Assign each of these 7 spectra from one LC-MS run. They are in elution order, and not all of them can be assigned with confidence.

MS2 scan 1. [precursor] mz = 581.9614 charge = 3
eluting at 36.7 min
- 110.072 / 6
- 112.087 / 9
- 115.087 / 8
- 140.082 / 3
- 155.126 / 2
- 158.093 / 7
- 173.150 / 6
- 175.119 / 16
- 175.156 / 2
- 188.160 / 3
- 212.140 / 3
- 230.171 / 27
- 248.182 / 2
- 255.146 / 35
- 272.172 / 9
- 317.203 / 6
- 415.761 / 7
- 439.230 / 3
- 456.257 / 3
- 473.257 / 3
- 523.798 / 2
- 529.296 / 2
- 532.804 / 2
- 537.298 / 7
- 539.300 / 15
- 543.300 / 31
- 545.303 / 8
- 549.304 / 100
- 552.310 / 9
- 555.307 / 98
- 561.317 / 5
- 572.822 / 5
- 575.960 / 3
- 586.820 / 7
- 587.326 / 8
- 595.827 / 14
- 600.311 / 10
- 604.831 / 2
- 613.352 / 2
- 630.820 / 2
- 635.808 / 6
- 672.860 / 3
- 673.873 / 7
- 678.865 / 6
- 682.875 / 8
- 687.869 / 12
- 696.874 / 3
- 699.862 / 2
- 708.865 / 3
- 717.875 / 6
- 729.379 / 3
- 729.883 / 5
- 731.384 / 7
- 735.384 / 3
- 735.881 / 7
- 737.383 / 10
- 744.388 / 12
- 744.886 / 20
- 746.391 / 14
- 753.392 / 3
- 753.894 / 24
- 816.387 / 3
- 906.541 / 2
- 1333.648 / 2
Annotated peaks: y1 +R at 175.119; y2 +P at 272.172; y4 +PS at 456.257; y6 +GS at 600.311; y8 +SE at 816.387; y9 2+ +K(+229.16) at 587.326; b1 +(+229.16)-S at 317.203; y1-NH3 at 158.093; y2-NH3 at 255.146; y4-NH3 at 439.230; b3-H3PO4 at 473.257; b4-H3PO4 2+ at 415.761; b6-H3PO4 2+ at 523.798; b7-H3PO4 2+ at 552.310; b8-H3PO4 2+ at 595.827; b8-H2O 2+ at 635.808; b10-H3PO4 2+ at 687.869; parent-H3PO4 3+ at 549.304; parent-H2O 3+ at 575.960; immonium R-NH3 at 112.087; cleaved tag at 230.171
Peptide call: (+229.16)-SSS(+79.97)K(+229.16)SEGSPSPR, 0.50 / (+229.16)-SS(+79.97)SK(+229.16)SEGSPSPR, 0.45
Too few site-determining ions to place the modification firmly.
Measured neutral mass: 1742.862 Da

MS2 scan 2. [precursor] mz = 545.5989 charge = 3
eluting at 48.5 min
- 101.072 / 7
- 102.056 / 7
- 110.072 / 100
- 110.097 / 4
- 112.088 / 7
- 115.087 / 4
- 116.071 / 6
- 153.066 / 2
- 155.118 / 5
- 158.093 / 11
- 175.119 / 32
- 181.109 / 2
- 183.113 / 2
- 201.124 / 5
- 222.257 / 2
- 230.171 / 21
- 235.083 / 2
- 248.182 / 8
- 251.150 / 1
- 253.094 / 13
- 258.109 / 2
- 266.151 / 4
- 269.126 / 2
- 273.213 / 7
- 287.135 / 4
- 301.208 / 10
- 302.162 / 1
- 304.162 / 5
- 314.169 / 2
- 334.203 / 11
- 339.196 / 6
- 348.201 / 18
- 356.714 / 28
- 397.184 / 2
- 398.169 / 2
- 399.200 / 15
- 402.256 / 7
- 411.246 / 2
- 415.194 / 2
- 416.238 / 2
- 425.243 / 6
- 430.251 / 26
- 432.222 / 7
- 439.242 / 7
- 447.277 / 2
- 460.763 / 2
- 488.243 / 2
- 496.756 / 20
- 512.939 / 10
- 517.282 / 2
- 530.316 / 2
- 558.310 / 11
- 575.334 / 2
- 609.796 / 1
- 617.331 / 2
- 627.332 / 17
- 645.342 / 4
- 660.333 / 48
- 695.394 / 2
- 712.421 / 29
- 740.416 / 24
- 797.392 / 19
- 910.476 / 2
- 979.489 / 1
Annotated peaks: y1 +R at 175.119; y2 +E at 304.162; y3 +Q at 432.222; y5 +DL at 660.333; y6 +H at 797.392; y6 2+ at 399.200; y7 +L at 910.476; b1 +(+229.16)-A at 301.208; b2 +E at 430.251; b3 +Q at 558.310; y1-NH3 at 158.093; y2-NH3 at 287.135; y3-NH3 at 415.194; y8-H3PO4 at 979.489; b4-H3PO4 at 627.332; b5-H3PO4 at 740.416; b6-H3PO4 2+ at 439.242; b7-H3PO4 2+ at 496.756; b9-H3PO4 2+ at 617.331; a1 at 273.213; a2 at 402.256; a3 at 530.316; parent-H3PO4 3+ at 512.939; internal LH at 251.150; internal HD at 253.094; internal EQ at 258.109; immonium Q at 101.072; immonium E at 102.056; immonium H at 110.072; immonium R-NH3 at 112.088; cleaved tag at 230.171
Peptide call: (+229.16)-AEQS(+79.97)LHDLQER, 0.99
Explained intensity: 72% | Bond coverage: 9 of 10 | Measured neutral mass: 1633.775 Da

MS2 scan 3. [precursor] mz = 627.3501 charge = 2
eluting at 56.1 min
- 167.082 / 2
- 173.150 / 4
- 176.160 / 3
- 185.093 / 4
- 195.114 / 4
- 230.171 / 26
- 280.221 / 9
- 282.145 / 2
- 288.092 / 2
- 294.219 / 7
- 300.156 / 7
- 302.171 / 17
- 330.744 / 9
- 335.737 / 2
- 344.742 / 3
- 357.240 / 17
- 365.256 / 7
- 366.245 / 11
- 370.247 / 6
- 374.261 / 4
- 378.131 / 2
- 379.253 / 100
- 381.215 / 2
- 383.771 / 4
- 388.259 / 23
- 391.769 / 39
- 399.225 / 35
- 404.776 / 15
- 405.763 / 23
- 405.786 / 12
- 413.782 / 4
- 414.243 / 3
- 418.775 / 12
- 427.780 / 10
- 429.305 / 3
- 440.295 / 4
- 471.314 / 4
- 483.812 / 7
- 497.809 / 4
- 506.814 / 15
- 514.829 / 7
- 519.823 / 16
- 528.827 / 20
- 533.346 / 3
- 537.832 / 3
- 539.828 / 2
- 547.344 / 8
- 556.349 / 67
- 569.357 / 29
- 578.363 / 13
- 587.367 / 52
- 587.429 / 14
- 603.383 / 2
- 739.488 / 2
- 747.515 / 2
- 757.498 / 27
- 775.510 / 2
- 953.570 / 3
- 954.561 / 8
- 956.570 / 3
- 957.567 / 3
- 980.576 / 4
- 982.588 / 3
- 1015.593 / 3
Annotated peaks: y3 +PSV at 302.171; y4 +P at 399.225; b1 +(+229.16)-K(+229.16) at 587.429; y4-H2O at 381.215; b3-H3PO4 at 757.498; b4-H3PO4 2+ at 427.780; b6-H3PO4 2+ at 519.823; parent-H3PO4 2+ at 578.363; cleaved tag at 230.171
Peptide call: (+229.16)-K(+229.16)TS(+79.97)PPSV, 0.95
Explained intensity: 21% | Bond coverage: 3 of 6 | Measured neutral mass: 1252.686 Da

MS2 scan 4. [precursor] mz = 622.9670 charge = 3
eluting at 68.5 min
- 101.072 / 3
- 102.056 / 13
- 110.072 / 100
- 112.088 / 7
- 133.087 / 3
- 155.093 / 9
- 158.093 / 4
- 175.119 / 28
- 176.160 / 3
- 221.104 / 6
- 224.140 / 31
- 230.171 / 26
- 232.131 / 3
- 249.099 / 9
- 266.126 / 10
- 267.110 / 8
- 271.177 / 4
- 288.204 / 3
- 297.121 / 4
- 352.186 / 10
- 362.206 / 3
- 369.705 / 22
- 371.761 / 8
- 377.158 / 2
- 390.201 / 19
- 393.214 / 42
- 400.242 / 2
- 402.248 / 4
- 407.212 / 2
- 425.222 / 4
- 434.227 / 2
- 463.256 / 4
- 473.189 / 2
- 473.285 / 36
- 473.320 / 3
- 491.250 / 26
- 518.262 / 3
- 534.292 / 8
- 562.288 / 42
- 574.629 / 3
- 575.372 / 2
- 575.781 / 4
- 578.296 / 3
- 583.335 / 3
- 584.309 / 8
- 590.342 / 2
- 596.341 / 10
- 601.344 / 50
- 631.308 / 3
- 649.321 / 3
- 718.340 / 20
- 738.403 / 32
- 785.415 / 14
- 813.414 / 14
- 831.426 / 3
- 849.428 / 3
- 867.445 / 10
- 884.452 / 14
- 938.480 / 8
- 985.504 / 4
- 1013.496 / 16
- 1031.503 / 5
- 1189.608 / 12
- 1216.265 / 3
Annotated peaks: y1 +R at 175.119; y2 +L at 288.204; y3 +N at 402.248; y4 +A at 473.285; y5 +Q at 601.344; y6 +H at 738.403; y6 2+ at 369.705; y7 +E at 867.445; y7 2+ at 434.227; y8 +A at 938.480; b1 +(+229.16)-C(+57.02) at 390.201; b2 +T at 491.250; b3 +A at 562.288; b4 +S at 649.321; y1-NH3 at 158.093; y2-NH3 at 271.177; y7-H2O at 849.428; y7-H2O 2+ at 425.222; b4-H2O at 631.308; b5-H3PO4 at 718.340; b6-H3PO4 at 831.426; b8-H3PO4 at 1031.503; a1 at 362.206; a2 at 463.256; a3 at 534.292; internal EH-H2O at 249.099; internal HQ at 266.126; internal EH at 267.110; immonium Q at 101.072; immonium E at 102.056; immonium H at 110.072; immonium R-NH3 at 112.088; cleaved tag at 230.171
Peptide call: (+229.16)-C(+57.02)TASS(+79.97)LAEHQANLR, 0.95
Explained intensity: 68% | Bond coverage: 12 of 13 | Measured neutral mass: 1865.879 Da

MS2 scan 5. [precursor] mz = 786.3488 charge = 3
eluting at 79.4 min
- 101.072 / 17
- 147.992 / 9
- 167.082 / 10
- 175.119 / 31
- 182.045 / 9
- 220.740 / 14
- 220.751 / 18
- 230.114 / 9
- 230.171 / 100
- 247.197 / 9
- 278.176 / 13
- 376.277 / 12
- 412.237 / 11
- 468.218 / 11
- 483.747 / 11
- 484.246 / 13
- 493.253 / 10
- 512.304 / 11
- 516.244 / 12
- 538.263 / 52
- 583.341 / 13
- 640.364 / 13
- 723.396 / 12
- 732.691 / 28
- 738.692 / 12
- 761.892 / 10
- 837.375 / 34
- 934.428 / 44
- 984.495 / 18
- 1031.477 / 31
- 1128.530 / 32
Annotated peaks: y1 +R at 175.119; y4 +YAE at 538.263; y7 +PSD at 837.375; y8 +P at 934.428; y9 +P at 1031.477; y9 2+ at 516.244; y10 +P at 1128.530; b3-H3PO4 at 512.304; b4-H3PO4 at 583.341; b5-H3PO4 at 640.364; b8-H3PO4 at 984.495; internal TQ at 230.114; immonium Q at 101.072; cleaved tag at 230.171
Peptide call: (+229.16)-NVS(+79.97)AGTQDM(+15.99)PPPPSDYAER, 0.98
Explained intensity: 66% | Bond coverage: 6 of 18 | Measured neutral mass: 2356.025 Da

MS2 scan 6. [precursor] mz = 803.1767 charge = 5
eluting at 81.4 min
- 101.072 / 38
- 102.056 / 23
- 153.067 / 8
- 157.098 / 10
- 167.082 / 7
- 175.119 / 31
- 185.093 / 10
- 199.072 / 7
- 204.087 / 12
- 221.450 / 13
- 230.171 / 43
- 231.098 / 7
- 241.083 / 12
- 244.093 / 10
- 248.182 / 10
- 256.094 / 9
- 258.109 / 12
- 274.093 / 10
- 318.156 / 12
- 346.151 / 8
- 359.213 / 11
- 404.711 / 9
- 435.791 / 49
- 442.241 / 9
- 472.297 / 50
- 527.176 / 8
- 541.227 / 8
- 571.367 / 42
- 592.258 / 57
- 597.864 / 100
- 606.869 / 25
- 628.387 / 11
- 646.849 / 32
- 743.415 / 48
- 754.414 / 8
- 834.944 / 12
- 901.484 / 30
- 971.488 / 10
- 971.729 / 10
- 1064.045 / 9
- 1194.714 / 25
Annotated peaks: y1 +R at 175.119; y5 2+ at 435.791; y9 2+ at 646.849; b1 +(+229.16)-E at 359.213; b2 +L at 472.297; b3 +V at 571.367; b4 +G at 628.387; b5 +D at 743.415; b7 +TG at 901.484; y9-H3PO4 at 1194.714; y9-H3PO4 2+ at 597.864; y13-H3PO4 2+ at 834.944; y16-H3PO4 2+ at 971.488; internal VG at 157.098; internal PS-H2O at 167.082; internal PS at 185.093; internal ET at 231.098; internal NE at 244.093; internal QE at 258.109; immonium Q at 101.072; immonium E at 102.056; cleaved tag at 230.171
Peptide call: (+229.16)-ELVGDTGSQEGDNEQPSGSETEEDPSAS(+79.97)PQK(+229.16)IR, 0.70 / (+229.16)-ELVGDTGSQEGDNEQPSGSETEEDPS(+79.97)ASPQK(+229.16)IR, 0.20
Too few site-determining ions to place the modification firmly.
Measured neutral mass: 4010.847 Da

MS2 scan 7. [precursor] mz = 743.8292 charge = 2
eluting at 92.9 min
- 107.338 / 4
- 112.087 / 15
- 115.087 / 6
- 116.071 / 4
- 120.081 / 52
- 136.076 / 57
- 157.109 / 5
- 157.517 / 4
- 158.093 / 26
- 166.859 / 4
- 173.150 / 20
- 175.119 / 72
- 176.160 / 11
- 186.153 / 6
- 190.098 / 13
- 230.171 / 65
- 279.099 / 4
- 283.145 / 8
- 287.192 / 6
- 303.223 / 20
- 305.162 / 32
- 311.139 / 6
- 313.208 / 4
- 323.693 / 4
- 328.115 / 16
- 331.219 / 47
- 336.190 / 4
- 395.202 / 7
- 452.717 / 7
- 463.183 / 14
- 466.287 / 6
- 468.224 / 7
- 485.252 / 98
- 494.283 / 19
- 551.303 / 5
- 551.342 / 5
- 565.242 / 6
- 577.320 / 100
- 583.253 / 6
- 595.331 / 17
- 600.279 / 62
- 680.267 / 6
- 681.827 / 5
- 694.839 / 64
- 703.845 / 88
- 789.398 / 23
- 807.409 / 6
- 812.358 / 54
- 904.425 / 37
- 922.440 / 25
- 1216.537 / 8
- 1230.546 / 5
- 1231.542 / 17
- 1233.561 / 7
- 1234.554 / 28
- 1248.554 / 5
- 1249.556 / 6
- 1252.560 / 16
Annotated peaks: y1 +R at 175.119; y3 +YF at 485.252; y4 +D at 600.279; y6 +PD at 812.358; b1 +(+229.16)-T at 331.219; b2 +Y at 494.283; y1-H2O at 157.109; y1-NH3 at 158.093; y2-NH3 at 305.162; y3-NH3 at 468.224; y4-NH3 at 583.253; b3-H3PO4 at 577.320; b5-H3PO4 at 789.398; b6-H3PO4 at 904.425; a1 at 303.223; a2 at 466.287; parent-H3PO4 2+ at 694.839; internal DY at 279.099; internal YF-CO at 283.145; internal YF at 311.139; internal PDD at 328.115; immonium R-NH3 at 112.087; immonium F at 120.081; immonium Y at 136.076; cleaved tag at 230.171
Peptide call: (+229.16)-TYT(+79.97)PDDYFR, 0.99
Explained intensity: 71% | Bond coverage: 6 of 8 | Measured neutral mass: 1485.644 Da

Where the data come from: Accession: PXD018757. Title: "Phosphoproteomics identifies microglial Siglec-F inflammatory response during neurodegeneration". The biological source of the sample is Mus musculus. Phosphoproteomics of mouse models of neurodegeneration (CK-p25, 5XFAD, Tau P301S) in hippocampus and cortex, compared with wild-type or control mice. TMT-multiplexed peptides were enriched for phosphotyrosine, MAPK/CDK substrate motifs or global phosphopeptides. Peptides were generated by digestion with trypsin. Acquired with HCD fragmentation.